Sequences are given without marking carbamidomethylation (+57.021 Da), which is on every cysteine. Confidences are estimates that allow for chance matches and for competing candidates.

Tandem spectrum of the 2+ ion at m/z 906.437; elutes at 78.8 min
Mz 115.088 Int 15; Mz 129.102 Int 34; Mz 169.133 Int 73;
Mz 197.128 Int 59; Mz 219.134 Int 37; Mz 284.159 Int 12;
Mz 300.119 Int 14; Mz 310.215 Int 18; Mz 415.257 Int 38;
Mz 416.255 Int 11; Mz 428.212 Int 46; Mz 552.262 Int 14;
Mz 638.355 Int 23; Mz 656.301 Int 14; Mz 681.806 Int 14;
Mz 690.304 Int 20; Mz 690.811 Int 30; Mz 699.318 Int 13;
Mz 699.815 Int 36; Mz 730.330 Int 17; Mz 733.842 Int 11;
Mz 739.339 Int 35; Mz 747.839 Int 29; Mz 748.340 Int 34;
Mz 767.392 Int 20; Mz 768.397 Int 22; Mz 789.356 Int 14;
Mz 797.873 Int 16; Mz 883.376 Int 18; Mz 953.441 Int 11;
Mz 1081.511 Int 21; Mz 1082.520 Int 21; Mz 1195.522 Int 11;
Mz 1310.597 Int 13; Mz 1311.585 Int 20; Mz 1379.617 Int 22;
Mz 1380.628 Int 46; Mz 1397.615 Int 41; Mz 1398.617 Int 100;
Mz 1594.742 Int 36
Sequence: KSPDPIEGEQNDSPVLS
Confidence in the match: secure, 99%
Other candidates: none found
Modified residues: none
Share of listed intensity explained: 46%
Source protein: PUP1 protein homolog (YIL077C, P40508)
Location: 229-245
Taxon: Saccharomyces cerevisiae
Cleavage: one end was not made by the enzyme
Order not fixed by the main ion series: K1-D4, P5-I6, G8-E9, N11-D12, L16-S17
Ions assigned:
- y2, 219.134
- int(SPV), 284.159
- int(SPD), 300.119
- int(PVL), 310.215
- y4, 415.257
- b4, 428.212
- b6, 638.355
- b13-18(2+), 690.304
- b13-17(2+), 690.811
- b13(2+), 699.318
- b14-17(2+), 739.339
- b14(2+), 747.839
- b14(2+) M+1, 748.340
- b7, 767.392
- b9, 953.441
- b10, 1081.511
- b10 M+1, 1082.520
- b12, 1310.597
- b13-18, 1379.617
- b13, 1397.615

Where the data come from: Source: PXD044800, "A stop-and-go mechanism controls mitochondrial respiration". The biological material was derived from Saccharomyces cerevisiae. The enzyme used for digestion was trypsin. The mass spectrometer used for acquisition was Orbitrap Exploris 480.